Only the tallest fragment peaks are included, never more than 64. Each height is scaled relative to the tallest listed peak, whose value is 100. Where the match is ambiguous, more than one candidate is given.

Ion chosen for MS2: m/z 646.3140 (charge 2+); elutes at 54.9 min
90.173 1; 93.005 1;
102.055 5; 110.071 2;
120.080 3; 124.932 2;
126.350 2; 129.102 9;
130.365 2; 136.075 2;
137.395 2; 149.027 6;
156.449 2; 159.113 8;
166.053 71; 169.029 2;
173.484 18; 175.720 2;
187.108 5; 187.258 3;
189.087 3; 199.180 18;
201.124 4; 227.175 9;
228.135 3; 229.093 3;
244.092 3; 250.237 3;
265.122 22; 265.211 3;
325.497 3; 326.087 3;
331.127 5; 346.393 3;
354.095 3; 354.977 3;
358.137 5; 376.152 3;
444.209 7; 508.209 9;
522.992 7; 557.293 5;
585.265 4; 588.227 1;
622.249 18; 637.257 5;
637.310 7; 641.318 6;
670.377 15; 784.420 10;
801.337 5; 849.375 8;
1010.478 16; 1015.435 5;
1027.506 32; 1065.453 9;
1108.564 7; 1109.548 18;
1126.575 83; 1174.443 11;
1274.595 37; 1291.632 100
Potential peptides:
1) IISENLNNEVM[+15.9949] 99%
Modified residues: oxidation on M11
Elemental formula: C53H90N14O21S
Calculated monoisotopic mass: 1290.6126 Da
Share of listed intensity explained: 58%
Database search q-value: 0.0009
Protein match: Rab11 family-interacting protein 1 (RAB11FIP1, Q6WKZ4)
Residues: 1199-1209
Organism: Homo sapiens
Observed mass: 1290.613 Da
Annotated peaks: {"166.05": "y1", "265.12": "y2", "508.21": "y4", "622.25": "y5", "849.38": "y7", "1065.45": "y9", "227.18": "b2", "557.29": "b5", "670.38": "b6", "784.42": "b7", "1027.51": "b9", "1126.58": "b10", "201.12": "y2-CH4SO", "376.15": "y3-H2O", "444.21": "y4-CH4SO", "1010.48": "b9-NH3", "1108.56": "b10-H2O", "1109.55": "b10-NH3", "199.18": "a2", "637.31": "parent-H2O++", "228.14": "internal NL", "229.09": "internal NN", "244.09": "internal EN", "331.13": "internal SEN", "358.14": "internal NNE", "102.06": "E immonium"}

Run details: The sample analysed here came from Homo sapiens. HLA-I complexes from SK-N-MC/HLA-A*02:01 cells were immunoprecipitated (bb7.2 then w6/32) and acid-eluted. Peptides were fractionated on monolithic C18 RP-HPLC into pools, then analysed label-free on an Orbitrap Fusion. The sample: run type: fraction series; strain: SK-N-MC expressing HLA-A*02:01; material: cells; health: Ewing sarcoma; treatment: untreated; extract: HLA class I peptides (bb7.2 immunoprecipitation); fraction: 8. Protease: none. The mass spectrometer was Orbitrap Fusion.